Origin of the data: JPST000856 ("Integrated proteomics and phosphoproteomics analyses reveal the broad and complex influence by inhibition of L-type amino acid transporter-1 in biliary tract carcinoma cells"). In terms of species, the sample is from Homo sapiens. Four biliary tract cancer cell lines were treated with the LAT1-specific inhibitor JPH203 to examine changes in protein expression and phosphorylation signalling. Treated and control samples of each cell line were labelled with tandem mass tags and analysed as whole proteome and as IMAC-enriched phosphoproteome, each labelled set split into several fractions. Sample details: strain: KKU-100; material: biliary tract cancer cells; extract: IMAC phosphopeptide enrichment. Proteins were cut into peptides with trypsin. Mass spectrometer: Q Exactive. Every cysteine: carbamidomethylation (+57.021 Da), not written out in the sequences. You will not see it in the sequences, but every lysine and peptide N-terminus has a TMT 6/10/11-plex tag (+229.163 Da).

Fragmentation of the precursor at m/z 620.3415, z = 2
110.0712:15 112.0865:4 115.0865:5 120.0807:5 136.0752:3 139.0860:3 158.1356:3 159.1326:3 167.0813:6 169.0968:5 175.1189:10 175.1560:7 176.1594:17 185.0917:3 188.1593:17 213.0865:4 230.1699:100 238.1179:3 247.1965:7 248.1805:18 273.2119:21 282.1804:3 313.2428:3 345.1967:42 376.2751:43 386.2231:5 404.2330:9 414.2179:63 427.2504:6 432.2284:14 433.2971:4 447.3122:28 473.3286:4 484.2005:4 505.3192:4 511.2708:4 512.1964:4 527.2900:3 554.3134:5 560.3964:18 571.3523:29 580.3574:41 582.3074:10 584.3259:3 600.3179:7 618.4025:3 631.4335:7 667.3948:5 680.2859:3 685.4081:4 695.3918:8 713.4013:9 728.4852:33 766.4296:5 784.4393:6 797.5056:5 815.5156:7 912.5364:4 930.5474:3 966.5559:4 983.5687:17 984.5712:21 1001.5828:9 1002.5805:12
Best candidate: DS(ph)PALAK
ID confidence: near certain, 99%
Not ruled out: nothing close
Theoretical neutral mass: 1238.6677 Da; Mass error: +0.6 ppm; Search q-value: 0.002; Protein: Stromal interaction molecule 1 (STIM1, Q13586); Location: 574-580; Organism: Homo sapiens; Precursor neutral mass: 1238.668 Da
Matched peaks: 376.28: y1, 447.31: y2, 560.40: y3, 631.43: y4, 728.49: y5, 345.20: b1, 512.20: b2, 680.29: b4, 797.51: y6-H3PO4, 414.22: b2-H3PO4, 511.27: b3-H3PO4, 582.31: b4-H3PO4, 695.39: b5-H3PO4, 766.43: b6-H3PO4, 484.20: a2, 571.35: precursor-H3PO4++, 282.18: int(PAL), 230.17: whole tag